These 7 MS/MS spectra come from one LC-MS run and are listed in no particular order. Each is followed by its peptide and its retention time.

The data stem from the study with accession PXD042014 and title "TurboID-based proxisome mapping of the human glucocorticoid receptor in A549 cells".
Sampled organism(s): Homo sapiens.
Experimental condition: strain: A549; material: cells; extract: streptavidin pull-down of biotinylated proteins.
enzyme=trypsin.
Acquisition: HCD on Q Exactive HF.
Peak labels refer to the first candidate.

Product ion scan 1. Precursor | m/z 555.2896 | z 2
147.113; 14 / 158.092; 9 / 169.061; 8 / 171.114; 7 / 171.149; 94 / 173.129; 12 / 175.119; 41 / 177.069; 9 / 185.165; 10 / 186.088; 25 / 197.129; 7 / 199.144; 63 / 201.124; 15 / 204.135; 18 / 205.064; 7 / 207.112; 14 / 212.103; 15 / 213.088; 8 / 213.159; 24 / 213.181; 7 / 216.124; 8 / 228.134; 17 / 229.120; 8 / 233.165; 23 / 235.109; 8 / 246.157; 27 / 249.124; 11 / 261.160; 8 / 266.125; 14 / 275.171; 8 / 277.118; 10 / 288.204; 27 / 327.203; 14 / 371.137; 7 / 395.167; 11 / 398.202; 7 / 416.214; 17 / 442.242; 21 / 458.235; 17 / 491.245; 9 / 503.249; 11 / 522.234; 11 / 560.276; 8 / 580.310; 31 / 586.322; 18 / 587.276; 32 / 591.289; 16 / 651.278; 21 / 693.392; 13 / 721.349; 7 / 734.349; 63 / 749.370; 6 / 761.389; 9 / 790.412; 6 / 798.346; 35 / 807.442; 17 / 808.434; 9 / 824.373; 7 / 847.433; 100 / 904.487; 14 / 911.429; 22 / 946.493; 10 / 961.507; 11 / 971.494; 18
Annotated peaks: [(175.119, "y1 +R"), (246.157, "y2 +A"), (522.234, "y4 +M[+15.9949]E"), (651.278, "y5 +E"), (798.346, "y6 +F"), (911.429, "y7 +L"), (199.144, "b2 +VV"), (158.092, "y1-NH3"), (458.235, "y4-CH4SO"), (587.276, "y5-CH4SO"), (734.349, "y6-CH4SO"), (847.433, "y7-CH4SO"), (171.149, "a2")]
Plausible peptides:
#1 VVLFEM[+15.9949]EAR, probability 0.99
Recorded at 38.9 min

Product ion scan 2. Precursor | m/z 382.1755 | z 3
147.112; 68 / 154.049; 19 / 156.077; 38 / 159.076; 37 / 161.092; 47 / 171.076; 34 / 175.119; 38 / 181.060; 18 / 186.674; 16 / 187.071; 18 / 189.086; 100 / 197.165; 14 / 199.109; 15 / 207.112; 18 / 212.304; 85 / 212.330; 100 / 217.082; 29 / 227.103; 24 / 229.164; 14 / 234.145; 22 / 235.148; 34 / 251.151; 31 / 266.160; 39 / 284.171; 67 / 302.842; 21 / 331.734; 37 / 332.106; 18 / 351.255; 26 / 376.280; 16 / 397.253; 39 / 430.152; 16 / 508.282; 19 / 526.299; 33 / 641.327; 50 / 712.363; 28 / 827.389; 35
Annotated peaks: [(147.112, "y1 +K"), (284.171, "y2 +H"), (397.253, "y3 +L"), (526.299, "y4 +E"), (641.327, "y5 +D"), (712.363, "y6 +A"), (827.389, "y7 +D"), (189.086, "b2 +TS"), (266.160, "y2-H2O"), (508.282, "y4-H2O"), (171.076, "b2-H2O"), (161.092, "a2"), (159.076, "internal DA-CO"), (187.071, "internal DA"), (217.082, "internal SE"), (251.151, "internal LH"), (332.106, "internal SED")]
Plausible peptides:
#1 TSEDADELHK, probability 0.99
Recorded at 16.7 min

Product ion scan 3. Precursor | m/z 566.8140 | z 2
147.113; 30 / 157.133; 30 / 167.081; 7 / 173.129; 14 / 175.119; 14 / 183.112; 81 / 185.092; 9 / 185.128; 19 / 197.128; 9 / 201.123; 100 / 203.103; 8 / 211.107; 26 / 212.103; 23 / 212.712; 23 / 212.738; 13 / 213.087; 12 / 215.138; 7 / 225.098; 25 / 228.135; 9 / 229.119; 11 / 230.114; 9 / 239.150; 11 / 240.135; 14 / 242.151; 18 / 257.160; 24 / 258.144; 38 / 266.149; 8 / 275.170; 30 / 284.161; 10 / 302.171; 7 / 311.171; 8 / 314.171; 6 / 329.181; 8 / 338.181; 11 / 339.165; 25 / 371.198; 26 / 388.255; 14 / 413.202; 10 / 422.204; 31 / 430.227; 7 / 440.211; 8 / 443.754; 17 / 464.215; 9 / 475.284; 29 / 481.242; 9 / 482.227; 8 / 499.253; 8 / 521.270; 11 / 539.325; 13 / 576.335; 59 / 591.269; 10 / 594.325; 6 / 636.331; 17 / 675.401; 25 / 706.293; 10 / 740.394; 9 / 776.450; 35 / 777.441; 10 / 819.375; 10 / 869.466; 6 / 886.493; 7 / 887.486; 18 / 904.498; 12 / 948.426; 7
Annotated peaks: [(147.113, "y1 +K"), (275.170, "y2 +Q"), (388.255, "y3 +I"), (475.284, "y4 +S"), (576.335, "y5 +T"), (675.401, "y6 +V"), (776.450, "y7 +T"), (904.498, "y8 +Q"), (229.119, "b2 +EV"), (257.160, "y2-H2O"), (258.144, "y2-NH3"), (886.493, "y8-H2O"), (887.486, "y8-NH3"), (443.754, "y8-H2O++"), (211.107, "b2-H2O"), (339.165, "b3-H2O"), (440.211, "b4-H2O"), (201.123, "a2"), (329.181, "a3"), (212.103, "internal QT-H2O"), (228.135, "internal VQ"), (230.114, "internal QT"), (242.151, "internal IQ"), (284.161, "internal TVT-H2O"), (302.171, "internal TVT"), (430.227, "internal QTVT")]
Plausible peptides:
#1 EVQTVTSIQK, probability 0.99
Recorded at 25.1 min

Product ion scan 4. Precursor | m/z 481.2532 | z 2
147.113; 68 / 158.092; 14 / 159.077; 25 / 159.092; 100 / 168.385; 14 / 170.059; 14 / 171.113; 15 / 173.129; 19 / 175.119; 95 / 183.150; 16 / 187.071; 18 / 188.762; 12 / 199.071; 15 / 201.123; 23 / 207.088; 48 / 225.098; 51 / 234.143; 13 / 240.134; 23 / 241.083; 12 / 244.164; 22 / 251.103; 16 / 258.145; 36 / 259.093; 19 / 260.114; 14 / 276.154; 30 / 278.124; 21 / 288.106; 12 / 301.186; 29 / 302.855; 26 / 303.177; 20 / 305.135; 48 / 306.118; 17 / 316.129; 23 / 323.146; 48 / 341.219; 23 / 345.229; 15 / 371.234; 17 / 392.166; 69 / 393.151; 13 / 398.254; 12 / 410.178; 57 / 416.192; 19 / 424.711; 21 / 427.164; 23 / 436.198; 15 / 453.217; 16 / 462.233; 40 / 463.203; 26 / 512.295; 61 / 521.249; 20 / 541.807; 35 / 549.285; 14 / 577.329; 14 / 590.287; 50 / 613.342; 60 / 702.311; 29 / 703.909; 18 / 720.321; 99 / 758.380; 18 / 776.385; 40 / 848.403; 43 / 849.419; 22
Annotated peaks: [(147.113, "y1 +K"), (276.154, "y2 +E"), (462.233, "y3 +W"), (720.321, "y5 +EE"), (848.403, "y6 +K"), (424.711, "y6++"), (371.234, "b3 +LKE"), (258.145, "y2-H2O"), (702.311, "y5-H2O"), (416.192, "y6-NH3++"), (159.092, "imm. W")]
Plausible peptides:
#1 LKEEWEK, probability 0.95
Recorded at 21.1 min

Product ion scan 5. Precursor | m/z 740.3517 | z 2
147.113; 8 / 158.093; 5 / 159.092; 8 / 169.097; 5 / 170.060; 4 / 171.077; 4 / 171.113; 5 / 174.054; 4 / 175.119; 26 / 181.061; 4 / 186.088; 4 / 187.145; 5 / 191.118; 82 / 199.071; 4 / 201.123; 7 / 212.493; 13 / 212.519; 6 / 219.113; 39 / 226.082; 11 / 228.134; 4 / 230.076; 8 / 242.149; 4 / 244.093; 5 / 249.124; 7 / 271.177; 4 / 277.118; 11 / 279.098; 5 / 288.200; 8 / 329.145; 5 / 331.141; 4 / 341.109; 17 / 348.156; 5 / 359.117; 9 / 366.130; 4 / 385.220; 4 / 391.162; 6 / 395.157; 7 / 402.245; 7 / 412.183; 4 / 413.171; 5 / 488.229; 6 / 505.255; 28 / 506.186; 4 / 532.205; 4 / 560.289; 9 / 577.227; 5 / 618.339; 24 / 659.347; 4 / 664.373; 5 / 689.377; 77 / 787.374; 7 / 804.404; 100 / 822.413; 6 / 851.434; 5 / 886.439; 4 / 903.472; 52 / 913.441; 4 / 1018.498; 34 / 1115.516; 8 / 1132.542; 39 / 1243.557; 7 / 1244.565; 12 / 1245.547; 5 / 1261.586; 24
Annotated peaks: [(175.119, "y1 +R"), (288.200, "y2 +L"), (402.245, "y3 +N"), (505.255, "y4 +C"), (618.339, "y5 +L"), (689.377, "y6 +A"), (804.404, "y7 +D"), (903.472, "y8 +V"), (1018.498, "y9 +D"), (1132.542, "y10 +N"), (1261.586, "y11 +E"), (219.113, "b2 +AF"), (348.156, "b3 +E"), (577.227, "b5 +ND"), (158.093, "y1-NH3"), (271.177, "y2-NH3"), (385.220, "y3-NH3"), (488.229, "y4-NH3"), (787.374, "y7-NH3"), (886.439, "y8-NH3"), (1115.516, "y10-NH3"), (1244.565, "y11-NH3"), (191.118, "a2"), (226.082, "internal EN-H2O"), (228.134, "internal NL"), (230.076, "internal ND"), (244.093, "internal EN"), (249.124, "internal FE-CO"), (277.118, "internal FE"), (329.145, "internal NDV"), (331.141, "internal LCN"), (391.162, "internal FEN"), (506.186, "internal FEND")]
Plausible peptides:
#1 AFENDVDALCNLR, probability 0.99
Recorded at 58.5 min

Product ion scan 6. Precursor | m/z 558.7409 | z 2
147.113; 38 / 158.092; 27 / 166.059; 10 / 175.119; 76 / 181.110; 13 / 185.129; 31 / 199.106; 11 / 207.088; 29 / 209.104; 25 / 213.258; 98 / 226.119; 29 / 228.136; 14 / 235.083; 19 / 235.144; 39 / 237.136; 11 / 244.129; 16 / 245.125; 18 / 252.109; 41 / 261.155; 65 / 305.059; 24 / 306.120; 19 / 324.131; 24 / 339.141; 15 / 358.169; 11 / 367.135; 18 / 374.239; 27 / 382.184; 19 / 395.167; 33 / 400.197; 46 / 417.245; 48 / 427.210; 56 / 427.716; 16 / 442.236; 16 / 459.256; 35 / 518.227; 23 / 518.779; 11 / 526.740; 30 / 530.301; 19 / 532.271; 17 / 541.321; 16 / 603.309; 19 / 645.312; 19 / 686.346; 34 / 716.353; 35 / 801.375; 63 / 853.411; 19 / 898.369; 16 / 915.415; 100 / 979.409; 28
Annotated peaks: [(175.119, "y1 +R"), (417.245, "y3 +LE"), (532.271, "y4 +D"), (603.309, "y5 +A"), (979.409, "y8 +NDM[+15.9949]"), (252.109, "b2 +HN"), (367.135, "b3 +D"), (158.092, "y1-NH3"), (686.346, "y6-CH4SO"), (801.375, "y7-CH4SO"), (915.415, "y8-CH4SO"), (235.083, "b2-NH3"), (339.141, "a3"), (526.740, "p-CH4SO++")]
Plausible peptides:
#1 HNDM[+15.9949]ADLER, probability 0.99
Recorded at 16.5 min

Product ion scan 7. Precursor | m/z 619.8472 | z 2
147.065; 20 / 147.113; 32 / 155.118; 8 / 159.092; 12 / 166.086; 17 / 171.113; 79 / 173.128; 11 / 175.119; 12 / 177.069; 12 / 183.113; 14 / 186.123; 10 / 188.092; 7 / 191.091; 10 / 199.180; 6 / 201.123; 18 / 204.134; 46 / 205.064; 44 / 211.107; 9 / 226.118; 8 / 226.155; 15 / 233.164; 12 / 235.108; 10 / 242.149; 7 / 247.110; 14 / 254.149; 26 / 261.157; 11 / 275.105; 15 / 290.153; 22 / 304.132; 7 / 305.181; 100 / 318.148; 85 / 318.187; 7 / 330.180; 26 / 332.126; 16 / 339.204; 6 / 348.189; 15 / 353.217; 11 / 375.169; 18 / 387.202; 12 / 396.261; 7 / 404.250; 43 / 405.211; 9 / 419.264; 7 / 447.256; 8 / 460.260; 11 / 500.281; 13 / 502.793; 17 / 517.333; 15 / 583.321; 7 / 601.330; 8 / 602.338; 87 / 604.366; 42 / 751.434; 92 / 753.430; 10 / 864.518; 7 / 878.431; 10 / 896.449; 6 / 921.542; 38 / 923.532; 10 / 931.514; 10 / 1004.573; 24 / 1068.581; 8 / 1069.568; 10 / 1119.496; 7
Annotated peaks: [(147.113, "y1 +K"), (204.134, "y2 +G"), (305.181, "y3 +T"), (404.250, "y4 +V"), (517.333, "y5 +L"), (604.366, "y6 +S"), (751.434, "y7 +F"), (864.518, "y8 +I"), (921.542, "y9 +G"), (1068.581, "y10 +M[+15.9949]"), (171.113, "b2 +AV"), (318.148, "b3 +M[+15.9949]"), (375.169, "b4 +G"), (186.123, "y2-H2O"), (1004.573, "y10-CH4SO"), (254.149, "b3-CH4SO"), (290.153, "a3"), (173.128, "internal SL-CO"), (177.069, "internal M[+15.9949]G-CO"), (183.113, "internal SL-H2O"), (201.123, "internal SL"), (205.064, "internal M[+15.9949]G"), (233.164, "internal IF-CO"), (235.108, "internal FS"), (247.110, "internal VM[+15.9949]"), (261.157, "internal IF"), (304.132, "internal VM[+15.9949]G"), (330.180, "internal IFS-H2O"), (348.189, "internal IFS"), (405.211, "internal GIFS")]
Plausible peptides:
#1 AVM[+15.9949]GIFSLVTGK, probability 0.99
Recorded at 59.0 min